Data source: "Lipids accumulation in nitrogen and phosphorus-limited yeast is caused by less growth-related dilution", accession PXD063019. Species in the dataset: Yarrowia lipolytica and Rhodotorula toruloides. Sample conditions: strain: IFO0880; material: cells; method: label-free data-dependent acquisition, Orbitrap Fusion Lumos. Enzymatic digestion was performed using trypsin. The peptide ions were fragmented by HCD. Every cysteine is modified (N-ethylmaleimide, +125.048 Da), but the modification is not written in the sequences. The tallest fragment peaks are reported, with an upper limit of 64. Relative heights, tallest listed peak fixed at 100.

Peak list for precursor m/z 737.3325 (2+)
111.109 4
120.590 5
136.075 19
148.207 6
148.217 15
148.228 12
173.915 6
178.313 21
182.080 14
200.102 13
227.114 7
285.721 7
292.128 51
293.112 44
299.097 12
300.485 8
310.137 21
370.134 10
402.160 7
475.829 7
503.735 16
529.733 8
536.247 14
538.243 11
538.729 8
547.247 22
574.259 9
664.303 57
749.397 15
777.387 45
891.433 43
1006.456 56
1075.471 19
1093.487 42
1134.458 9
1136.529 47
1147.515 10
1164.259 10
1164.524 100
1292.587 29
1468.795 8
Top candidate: SREYQLNDSAQY
Probability: 0.99
Molecular formula: C62H92N18O24
Monoisotopic mass: 1472.6532 Da
Error: -1.9 ppm
Intensity explained: 82%
Bond coverage: 8 of 11
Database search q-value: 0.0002
Precursor neutral mass: 1472.650 Da
Cleavage: one end was not made by the enzyme
Residues the ladder does not order: S1-Y4
Peak identities:
ion	m/z
y1	182.080
y2	310.137
b4	536.247
b5	664.303
b6	777.387
b7	891.433
b8	1006.456
b8 2+	503.735
b9	1093.487
b9 2+	547.247
b10	1164.524
b11	1292.587
y2-H2O	292.128
y2-NH3	293.112
b2-NH3	227.114
b9-H2O	1075.471
b9-H2O 2+	538.243
b9-NH3 2+	538.729
b10-NH3 2+	574.259
a6	749.397
a10	1136.529
internal AQ	200.102
internal DSAQ	402.160
imm(Y)	136.075